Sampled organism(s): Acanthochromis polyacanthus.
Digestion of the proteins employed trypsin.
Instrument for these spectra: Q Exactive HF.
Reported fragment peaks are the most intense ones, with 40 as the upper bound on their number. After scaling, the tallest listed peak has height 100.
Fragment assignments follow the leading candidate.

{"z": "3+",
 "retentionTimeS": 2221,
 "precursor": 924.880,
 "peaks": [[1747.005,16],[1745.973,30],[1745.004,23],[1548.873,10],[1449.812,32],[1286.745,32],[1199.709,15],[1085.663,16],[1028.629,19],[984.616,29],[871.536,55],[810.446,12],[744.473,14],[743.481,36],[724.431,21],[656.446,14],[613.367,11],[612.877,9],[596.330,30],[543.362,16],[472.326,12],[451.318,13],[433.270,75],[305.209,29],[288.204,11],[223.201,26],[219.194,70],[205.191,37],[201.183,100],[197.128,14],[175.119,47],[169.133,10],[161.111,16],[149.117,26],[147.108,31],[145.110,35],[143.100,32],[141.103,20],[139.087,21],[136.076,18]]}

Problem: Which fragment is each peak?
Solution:
y1	175.119
y2	288.204
y4	472.326
y5	543.362
y6	656.446
y7	743.481
y8	871.536
y9	984.616
y10	1085.663
y11	1199.709
y12	1286.745
y13	1449.812
y14	1548.873
y16	1745.004
b1	433.270
b2	596.330
b3	1028.629
b5^2	612.877
int. PV-28	169.133
int. PV	197.128
immonium Y	136.076

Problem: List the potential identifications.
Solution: [iTRAQ8plex]-QYK[iTRAQ8plex]PVVYSNTIQSLAAILR
Chance of being right: 0.99
Runners-up: -

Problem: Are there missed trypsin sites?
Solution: Zero.

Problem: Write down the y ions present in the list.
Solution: y1, y2, y4, y5, y6, y7, y8, y9, y10, y11, y12, y13, y14 and y16.

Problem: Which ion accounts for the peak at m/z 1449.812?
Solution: The m/z 1449.812 peak is y13, meaning the last 13 residues (YSNTIQSLAAILR), charge 1+.

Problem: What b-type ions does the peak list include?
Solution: b1, b2, b3 and b5.